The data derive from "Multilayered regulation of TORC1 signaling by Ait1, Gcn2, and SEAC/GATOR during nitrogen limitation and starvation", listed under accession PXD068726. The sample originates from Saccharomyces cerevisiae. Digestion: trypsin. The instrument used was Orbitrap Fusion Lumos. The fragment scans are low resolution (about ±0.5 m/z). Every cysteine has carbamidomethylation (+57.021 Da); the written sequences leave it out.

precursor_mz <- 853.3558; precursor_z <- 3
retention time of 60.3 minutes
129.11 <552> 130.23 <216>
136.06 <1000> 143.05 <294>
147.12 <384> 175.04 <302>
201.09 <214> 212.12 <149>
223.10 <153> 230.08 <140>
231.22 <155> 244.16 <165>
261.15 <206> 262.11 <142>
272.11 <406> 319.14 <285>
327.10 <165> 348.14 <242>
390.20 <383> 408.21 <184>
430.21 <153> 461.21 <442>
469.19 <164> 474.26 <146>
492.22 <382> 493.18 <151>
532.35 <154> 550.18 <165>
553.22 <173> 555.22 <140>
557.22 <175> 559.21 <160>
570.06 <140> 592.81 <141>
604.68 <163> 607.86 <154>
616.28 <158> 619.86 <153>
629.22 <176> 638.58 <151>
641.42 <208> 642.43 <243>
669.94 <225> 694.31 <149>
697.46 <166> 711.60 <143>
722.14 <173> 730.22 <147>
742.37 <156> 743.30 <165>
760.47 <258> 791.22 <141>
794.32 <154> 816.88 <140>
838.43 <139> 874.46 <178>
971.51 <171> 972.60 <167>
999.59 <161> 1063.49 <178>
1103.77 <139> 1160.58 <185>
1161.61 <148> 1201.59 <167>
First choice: AAEAGET[Phospho]GAATSATEGDNNNNAAAGDK, outside chance; else AAEAGETGAATSAT[Phospho]EGDNNNNAAAGDK, outside chance; else AAEAGETGAATS[Phospho]ATEGDNNNNAAAGDK, outside chance; else AAEAGETGAAT[Phospho]SATEGDNNNNAAAGDK, outside chance
The fragments leave the site open.
Protein match: ATP-dependent RNA helicase SUB2 (SUB2, A6ZXP4)
Location: 26-52
Observed mass: 2557.046 Da
Fragment assignments (best match): y1-H2O at 129.11; b2 at 143.05; y1 at 147.12; y5²⁺ at 231.22; a3 or y2-H2O at 244.16; y2 at 262.11; b3 at 272.11; y3 at 319.14; y4 at 390.20; y5 at 461.21; y6 at 532.35; y8-H2O at 742.37; y8-NH3 at 743.30; y8 at 760.47; b18-H3PO4²⁺ at 794.32; b9 at 838.43; y9 at 874.46; y12 at 1160.58; y12 iso1 at 1161.61